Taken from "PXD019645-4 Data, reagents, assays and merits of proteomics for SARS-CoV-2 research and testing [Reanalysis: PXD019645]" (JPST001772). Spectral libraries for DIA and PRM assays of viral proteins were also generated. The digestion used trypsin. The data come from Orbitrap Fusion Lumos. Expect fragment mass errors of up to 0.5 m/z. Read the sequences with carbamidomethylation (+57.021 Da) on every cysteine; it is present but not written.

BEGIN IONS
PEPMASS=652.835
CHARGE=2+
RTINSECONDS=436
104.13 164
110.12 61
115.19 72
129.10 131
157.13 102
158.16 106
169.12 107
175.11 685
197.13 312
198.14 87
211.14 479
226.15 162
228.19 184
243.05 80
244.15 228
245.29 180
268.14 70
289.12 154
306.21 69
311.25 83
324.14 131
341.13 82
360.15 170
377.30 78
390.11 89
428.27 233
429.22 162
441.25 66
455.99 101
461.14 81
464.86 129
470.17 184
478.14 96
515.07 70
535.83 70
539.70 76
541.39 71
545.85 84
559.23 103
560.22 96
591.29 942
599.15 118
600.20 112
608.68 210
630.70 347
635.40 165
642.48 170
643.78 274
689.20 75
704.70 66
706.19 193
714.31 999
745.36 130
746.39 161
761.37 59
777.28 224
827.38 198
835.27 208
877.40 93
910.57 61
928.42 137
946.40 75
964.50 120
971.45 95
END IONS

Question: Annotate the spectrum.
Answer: [(175.11, "y1"), (306.21, "y2"), (377.30, "y3"), (478.14, "y4"), (591.29, "y5"), (706.19, "y6"), (835.27, "y7"), (964.50, "y8"), (539.70, "y9(2+)"), (228.19, "b2"), (341.13, "b3"), (470.17, "b4"), (599.15, "b5"), (714.31, "b6"), (827.38, "b7"), (928.42, "b8"), (464.86, "b8(2+)"), (157.13, "y1-H2O"), (289.12, "y2-NH3"), (360.15, "y3-NH3"), (461.14, "y4-NH3"), (689.20, "y6-NH3"), (946.40, "y8-H2O"), (211.14, "b2-NH3"), (324.14, "b3-NH3"), (910.57, "b8-H2O"), (971.45, "a9"), (643.78, "precursor-H2O(2+)"), (104.13, "imm(M)")]

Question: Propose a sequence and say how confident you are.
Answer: ARLEEDITAMR 99%